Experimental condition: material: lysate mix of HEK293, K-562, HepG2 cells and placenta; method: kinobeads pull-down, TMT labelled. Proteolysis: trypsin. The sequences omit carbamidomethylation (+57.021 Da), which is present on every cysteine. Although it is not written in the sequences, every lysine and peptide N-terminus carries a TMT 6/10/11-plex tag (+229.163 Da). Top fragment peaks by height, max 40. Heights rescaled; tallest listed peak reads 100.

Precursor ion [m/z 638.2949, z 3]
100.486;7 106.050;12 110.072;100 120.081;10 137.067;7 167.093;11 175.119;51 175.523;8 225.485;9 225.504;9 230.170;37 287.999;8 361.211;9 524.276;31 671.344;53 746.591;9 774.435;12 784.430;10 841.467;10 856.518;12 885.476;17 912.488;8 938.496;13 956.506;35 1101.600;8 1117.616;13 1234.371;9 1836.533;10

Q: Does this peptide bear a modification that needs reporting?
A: None.

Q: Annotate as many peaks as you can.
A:
106.050 → y1
361.211 → b1
524.276 → b2
671.344 → b3
784.430 → b4
885.476 → b5
956.506 → b6
938.496 → b6-H2O
110.072 → immonium H
120.081 → immonium F
230.170 → cleaved tag

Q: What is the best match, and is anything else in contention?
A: MYFLTAHHCGMGTAS
P(correct): 99%